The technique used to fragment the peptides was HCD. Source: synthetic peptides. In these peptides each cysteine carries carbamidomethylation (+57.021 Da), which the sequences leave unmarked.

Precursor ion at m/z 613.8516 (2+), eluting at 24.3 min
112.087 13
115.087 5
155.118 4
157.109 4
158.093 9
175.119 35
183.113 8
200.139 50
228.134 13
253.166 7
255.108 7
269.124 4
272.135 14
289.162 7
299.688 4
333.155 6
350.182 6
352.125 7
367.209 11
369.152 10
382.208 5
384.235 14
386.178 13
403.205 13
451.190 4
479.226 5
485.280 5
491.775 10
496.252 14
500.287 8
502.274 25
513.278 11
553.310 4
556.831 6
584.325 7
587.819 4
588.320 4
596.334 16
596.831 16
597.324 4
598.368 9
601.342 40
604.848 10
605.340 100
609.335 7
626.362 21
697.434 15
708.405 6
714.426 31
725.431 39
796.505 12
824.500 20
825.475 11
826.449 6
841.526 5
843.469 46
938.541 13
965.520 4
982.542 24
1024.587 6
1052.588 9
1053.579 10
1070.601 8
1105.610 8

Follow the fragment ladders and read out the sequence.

The precursor has m/z 613.8516 and charge 2+, which gives a neutral mass of 1225.689 Da.

y ladder (C-terminus first), start = water + proton (19.018):
y1 175.119: +156.101 = R
y2 289.162: +114.043 = N
y3 403.205: +114.043 = N
y4 502.274: +99.069 = V
y5 601.342: +99.068 = V
y6 714.426: +113.084 = L/I
y7 843.469: +129.043 = E
Gap between the last y ion and the whole peptide (MH+): 383.23 = an unresolved gap

b ladder from the N-terminus, baseline proton = 1.007:
b2 228.134: +227.127 = a gap that may be A + R, or L/I + N, or Q + V (this step gives no order)
b3 384.235: +156.101 = R
b4 513.278: +129.043 = E
b5 626.362: +113.084 = L/I
b6 725.431: +99.069 = V
b7 824.500: +99.069 = V
b8 938.541: +114.041 = N
b9 1052.588: +114.047 = N
Mass difference, last b ion to MH+ minus H2O: 156.10 = R

These singly charged ions give only part of the sequence: [227.127 Da]RELVVNNR. Leu and Ile weigh the same, so both are written L.

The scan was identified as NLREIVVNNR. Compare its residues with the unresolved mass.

NL weighs 227.127, for the gap of 227.127.
Total: 1225.689 Da calculated, 1225.689 Da from the precursor.

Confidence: 99%
What each peak is:
175.119 → y(1)
289.162 → y(2)
403.205 → y(3)
502.274 → y(4)
601.342 → y(5)
714.426 → y(6)
843.469 → y(7)
500.287 → y(8)++
556.831 → y(9)++
228.134 → b(2)
384.235 → b(3)
513.278 → b(4)
626.362 → b(5)
725.431 → b(6)
824.500 → b(7)
938.541 → b(8)
1052.588 → b(9)
157.109 → y(1)-H2O
158.093 → y(1)-NH3
272.135 → y(2)-NH3
386.178 → y(3)-NH3
826.449 → y(7)-NH3
982.542 → y(8)-NH3
491.775 → y(8)-NH3++
367.209 → b(3)-NH3
496.252 → b(4)-NH3
609.335 → b(5)-NH3
708.405 → b(6)-NH3
200.139 → a(2)
485.280 → a(4)
598.368 → a(5)
697.434 → a(6)
796.505 → a(7)
1024.587 → a(9)
604.848 → precursor-H2O++
605.340 → precursor-NH3++
112.087 → imm. R-NH3